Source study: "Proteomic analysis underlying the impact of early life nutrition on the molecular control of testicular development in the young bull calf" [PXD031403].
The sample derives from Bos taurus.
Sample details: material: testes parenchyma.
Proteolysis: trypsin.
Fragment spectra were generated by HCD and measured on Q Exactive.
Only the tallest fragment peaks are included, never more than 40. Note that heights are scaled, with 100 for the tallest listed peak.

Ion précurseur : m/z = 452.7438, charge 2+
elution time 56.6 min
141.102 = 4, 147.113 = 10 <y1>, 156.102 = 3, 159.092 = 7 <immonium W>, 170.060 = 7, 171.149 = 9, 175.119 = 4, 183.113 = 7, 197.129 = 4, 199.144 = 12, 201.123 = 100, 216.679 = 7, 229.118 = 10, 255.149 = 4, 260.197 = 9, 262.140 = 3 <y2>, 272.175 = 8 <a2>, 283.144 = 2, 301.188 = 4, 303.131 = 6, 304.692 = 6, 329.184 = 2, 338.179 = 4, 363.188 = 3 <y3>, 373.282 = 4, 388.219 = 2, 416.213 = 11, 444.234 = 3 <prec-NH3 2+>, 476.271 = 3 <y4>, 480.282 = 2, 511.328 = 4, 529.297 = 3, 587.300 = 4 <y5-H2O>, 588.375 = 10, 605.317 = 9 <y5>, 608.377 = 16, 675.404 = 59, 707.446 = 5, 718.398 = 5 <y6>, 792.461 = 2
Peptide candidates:
  WIELTDK - 90%
Modifications: none | Formula: C42H65N9O13 | Theoretical neutral mass: 903.4702 Da | Precursor mass error: +3.2 ppm | Protein match: Microtubule actin crosslinking factor 1 (MACF1, A0AAA9T0L5) | Residues: 4666-4672 | Precursor neutral mass: 903.473 Da | Stretches of unproven order: none